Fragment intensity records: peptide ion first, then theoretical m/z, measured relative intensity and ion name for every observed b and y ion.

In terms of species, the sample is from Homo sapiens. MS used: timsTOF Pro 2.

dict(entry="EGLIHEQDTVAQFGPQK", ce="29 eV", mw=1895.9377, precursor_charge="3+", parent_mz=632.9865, mz=[300.155, 388.208, 413.239, 429.246, 461.717, 512.241, 550.298, 561.775, 576.314, 597.293, 679.341, 704.373, 742.860, 763.368, 775.410, 799.402, 807.400, 874.478, 875.923, 884.455, 922.427, 1023.474, 1122.543], intensity=[70, 68, 27, 61, 54, 32, 33, 70, 84, 100, 33, 67, 41, 99, 70, 44, 67, 47, 29, 44, 34, 38, 13], ion=["b3+", "y7++", "b4+", "y4+", "b8++", "b9++", "b5+", "b10++", "y5+", "b11++", "b6+", "y6+", "y13++", "b14++", "y7+", "y14++", "b7+", "y8+", "b16++", "y16++", "b8+", "b9+", "b10+"])

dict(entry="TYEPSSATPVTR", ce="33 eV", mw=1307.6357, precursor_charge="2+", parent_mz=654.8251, mz=[265.118, 394.161, 472.288, 573.336, 578.246, 644.373, 731.405, 818.437, 837.362, 915.489, 1044.532], intensity=[33, 53, 100, 59, 27, 28, 50, 44, 29, 13, 28], ion=["b2+", "b3+", "y4+", "y5+", "b5+", "y6+", "y7+", "y8+", "b8+", "y9+", "y10+"])

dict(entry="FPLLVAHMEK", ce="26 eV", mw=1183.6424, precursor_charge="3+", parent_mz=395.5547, mz=[357.684, 407.196, 544.255, 615.292, 641.402, 714.360, 827.444], intensity=[53, 55, 100, 73, 86, 98, 22], ion=["y6++", "y3+", "y4+", "y5+", "b6+", "y6+", "y7+"])